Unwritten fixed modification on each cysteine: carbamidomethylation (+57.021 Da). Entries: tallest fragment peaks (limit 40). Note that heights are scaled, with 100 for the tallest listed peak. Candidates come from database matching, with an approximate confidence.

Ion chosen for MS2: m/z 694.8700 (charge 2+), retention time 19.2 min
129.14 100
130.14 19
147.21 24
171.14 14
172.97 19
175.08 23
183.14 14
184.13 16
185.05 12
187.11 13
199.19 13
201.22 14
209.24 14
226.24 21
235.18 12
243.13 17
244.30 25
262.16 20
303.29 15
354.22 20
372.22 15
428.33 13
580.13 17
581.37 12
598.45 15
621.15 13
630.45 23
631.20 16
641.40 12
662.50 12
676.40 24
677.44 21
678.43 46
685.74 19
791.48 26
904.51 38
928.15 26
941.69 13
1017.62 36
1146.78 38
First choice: NKEILIGSNNMR - 99%
Calculated mass: 1387.7242 Da; Precursor mass error: +0.9 ppm; Bond coverage: 7 of 11; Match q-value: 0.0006; Protein: Protein translocase subunit SecA (secA, P57297); Location: 749-760; Stretches of unproven order: N1-K2, G7-S8, N9-M11
Fragment annotation:
129.14 100 ?
130.14 19 ?
147.21 24 ?
171.14 14 ?
172.97 19 ?
175.08 23 y1
183.14 14 ?
184.13 16 ?
185.05 12 ?
187.11 13 ?
199.19 13 ?
201.22 14 ?
209.24 14 ?
226.24 21 b2-NH3
235.18 12 ?
243.13 17 b2
244.30 25 ?
262.16 20 ?
303.29 15 ?
354.22 20 b3-H2O
372.22 15 b3
428.33 13 b8(2+)
580.13 17 ?
581.37 12 ?
598.45 15 b5
621.15 13 ?
630.45 23 ?
631.20 16 ?
641.40 12 ?
662.50 12 ?
676.40 24 ?
677.44 21 ?
678.43 46 y6
685.74 19 precursor-H2O(2+)
791.48 26 y7
904.51 38 y8
928.15 26 ?
941.69 13 ?
1017.62 36 y9
1146.78 38 y10

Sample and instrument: The specimen is from Buchnera aphidicola str. APS (Acyrthosiphon pisum). Sample details: strain: APS (symbiont of Acyrthosiphon pisum); material: Buchnera cells isolated from pea aphids; host: Acyrthosiphon pisum line LSR1, 4th instar. The enzyme used for digestion was trypsin. The mass spectrometer used for acquisition was Orbitrap Fusion. Fragment tolerance: 0.5 m/z.